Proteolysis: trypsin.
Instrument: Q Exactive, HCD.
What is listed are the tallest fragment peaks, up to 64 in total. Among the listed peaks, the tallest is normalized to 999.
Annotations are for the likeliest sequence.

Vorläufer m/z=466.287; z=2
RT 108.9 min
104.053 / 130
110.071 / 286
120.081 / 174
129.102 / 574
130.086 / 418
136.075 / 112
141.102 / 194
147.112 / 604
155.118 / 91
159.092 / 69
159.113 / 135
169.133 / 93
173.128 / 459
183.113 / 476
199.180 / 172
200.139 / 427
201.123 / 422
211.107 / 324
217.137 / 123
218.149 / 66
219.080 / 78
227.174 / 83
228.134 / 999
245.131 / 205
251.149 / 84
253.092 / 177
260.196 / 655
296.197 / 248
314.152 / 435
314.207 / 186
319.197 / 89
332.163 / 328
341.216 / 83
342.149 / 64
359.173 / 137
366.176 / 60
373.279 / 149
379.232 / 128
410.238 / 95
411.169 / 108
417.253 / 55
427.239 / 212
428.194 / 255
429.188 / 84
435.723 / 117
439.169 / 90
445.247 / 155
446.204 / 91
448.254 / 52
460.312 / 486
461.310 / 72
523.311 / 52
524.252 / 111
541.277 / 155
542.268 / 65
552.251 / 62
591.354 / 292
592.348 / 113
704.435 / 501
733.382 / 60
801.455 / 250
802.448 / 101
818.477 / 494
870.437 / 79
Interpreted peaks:
y(1) +K: 147.112
y(2) +I: 260.196
y(3) +I: 373.279
y(4) +S: 460.312
y(5) +M: 591.354
y(6) +L: 704.435
y(7) +N: 818.477
b(2) +IN: 228.134
b(3) +L: 341.216
y(1)-H2O: 129.102
y(1)-NH3: 130.086
y(7)-NH3: 801.455
b(2)-NH3: 211.107
b(5)-H2O: 541.277
b(5)-NH3: 542.268
a(2): 200.139
internal SI-CO: 173.128
internal SI-H2O: 183.113
internal II-CO: 199.180
internal SI: 201.123
internal LM-CO: 217.137
internal MS: 219.080
internal II: 227.174
internal LM: 245.131
internal SII-H2O: 296.197
internal LMS-H2O: 314.152
internal SII: 314.207
internal LMS: 332.163
internal NLM: 359.173
internal LMSI: 445.247
internal NLMS: 446.204
M immonium: 104.053
Possible identities: {"INLMSIIK": "99%"}
Modified residues: none; Chemical formula: C42H78N10O11S; Matched intensity: 74%; Cleavages seen: 7 of 7; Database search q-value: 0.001; Measured neutral mass: 930.559 Da; Order not shown by the fragments: none